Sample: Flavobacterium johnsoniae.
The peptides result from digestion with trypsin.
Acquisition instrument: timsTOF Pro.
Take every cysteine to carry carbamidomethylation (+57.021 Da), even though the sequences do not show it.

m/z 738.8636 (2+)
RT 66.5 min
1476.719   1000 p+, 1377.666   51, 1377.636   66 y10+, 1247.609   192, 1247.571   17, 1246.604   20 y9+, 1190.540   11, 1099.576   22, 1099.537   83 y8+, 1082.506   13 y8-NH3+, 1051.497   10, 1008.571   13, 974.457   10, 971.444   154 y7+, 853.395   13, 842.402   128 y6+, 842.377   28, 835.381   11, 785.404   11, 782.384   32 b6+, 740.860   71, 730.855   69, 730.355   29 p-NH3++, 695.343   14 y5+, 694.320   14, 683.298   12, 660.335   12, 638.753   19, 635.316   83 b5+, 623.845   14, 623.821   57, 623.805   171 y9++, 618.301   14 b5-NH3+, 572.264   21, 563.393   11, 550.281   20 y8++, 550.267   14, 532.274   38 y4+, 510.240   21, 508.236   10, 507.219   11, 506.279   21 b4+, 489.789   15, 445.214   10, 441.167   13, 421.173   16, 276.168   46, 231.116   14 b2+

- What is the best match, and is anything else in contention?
  VMFKEFYDELR - 0.99

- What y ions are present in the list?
  y4, y5, y6, y7, y8, y9 and y10.

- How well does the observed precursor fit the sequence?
  theoretical_mz=738.8632; error=+0.5 ppm.